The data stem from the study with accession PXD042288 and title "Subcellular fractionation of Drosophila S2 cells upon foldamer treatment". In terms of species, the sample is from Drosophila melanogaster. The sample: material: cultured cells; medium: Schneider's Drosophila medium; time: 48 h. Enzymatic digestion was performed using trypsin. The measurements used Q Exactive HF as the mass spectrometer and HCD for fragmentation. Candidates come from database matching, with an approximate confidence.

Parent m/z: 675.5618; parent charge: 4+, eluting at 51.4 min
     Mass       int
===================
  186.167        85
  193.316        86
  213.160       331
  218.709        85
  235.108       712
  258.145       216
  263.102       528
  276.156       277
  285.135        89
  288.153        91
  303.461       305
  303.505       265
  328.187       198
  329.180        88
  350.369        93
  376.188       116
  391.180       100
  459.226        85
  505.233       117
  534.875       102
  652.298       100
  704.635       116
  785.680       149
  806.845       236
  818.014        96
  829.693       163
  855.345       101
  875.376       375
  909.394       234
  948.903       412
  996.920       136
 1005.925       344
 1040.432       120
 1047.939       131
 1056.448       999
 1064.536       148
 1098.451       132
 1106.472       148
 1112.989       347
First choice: LVDFLTNFHTDRSEDEQFNDEK [high, 99%]
Calculated monoisotopic mass: 2698.2147 Da
Precursor error: +1.3 ppm
Share of listed intensity explained: 74%
Bond coverage: 12 of 21
Observed mass: 2698.218 Da
Order taken from the database: L1-V2, T10-D15, E16-Q17, F18-N19, E21-K22
Fragment matches:
213.160	b2+
235.108	internal DF-CO
258.145	y2-H2O+
263.102	internal DF
276.156	y2+
285.135	internal FH
328.187	b3+
329.180	internal LTN
376.188	internal DFL
391.180	y3+
652.298	y5+
704.635	y17+++
806.845	y13++
829.693	y20+++
875.376	y14++
909.394	y7+
948.903	y15++
996.920	y16-H2O++
1005.925	y16++
1047.939	y17-NH3++
1056.448	y17++
1112.989	y18++